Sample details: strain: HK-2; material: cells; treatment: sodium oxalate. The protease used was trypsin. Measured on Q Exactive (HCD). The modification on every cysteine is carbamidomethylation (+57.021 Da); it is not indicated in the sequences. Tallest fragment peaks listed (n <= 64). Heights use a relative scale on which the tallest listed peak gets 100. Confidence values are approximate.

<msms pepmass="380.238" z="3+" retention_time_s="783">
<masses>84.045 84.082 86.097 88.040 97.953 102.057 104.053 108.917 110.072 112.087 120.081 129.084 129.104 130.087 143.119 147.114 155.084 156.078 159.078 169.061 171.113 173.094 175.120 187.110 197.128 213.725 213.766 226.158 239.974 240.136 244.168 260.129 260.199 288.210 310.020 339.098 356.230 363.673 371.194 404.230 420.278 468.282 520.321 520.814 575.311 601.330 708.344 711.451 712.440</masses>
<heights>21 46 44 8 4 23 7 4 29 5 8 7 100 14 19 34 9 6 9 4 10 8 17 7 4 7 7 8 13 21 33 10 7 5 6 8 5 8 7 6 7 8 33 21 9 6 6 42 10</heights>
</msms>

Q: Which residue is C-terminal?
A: Lysine (K)

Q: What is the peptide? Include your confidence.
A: VAEKPLKEPK
Assignment confidence: confident, 99%
Next best: none close

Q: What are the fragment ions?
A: imm E-H2O = 84.045, imm K-NH3 = 84.082, imm L/I = 86.097, imm E = 102.057, y1-H2O+ = 129.104, y1-NH3+ = 130.087, a2+ = 143.119, y1+ = 147.114, b2+ = 171.113, y3++ = 187.110, y2-H2O+ = 226.158, y2+ = 244.168, y6++ = 356.230, y7++ = 420.278, y9++ = 520.321, y6+ = 711.451

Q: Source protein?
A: Glycine--tRNA ligase (GARS1, P41250), residues 481 to 490.

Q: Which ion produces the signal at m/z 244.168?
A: m/z 244.168 is y2+: the last 2 residues (PK), charge 1+.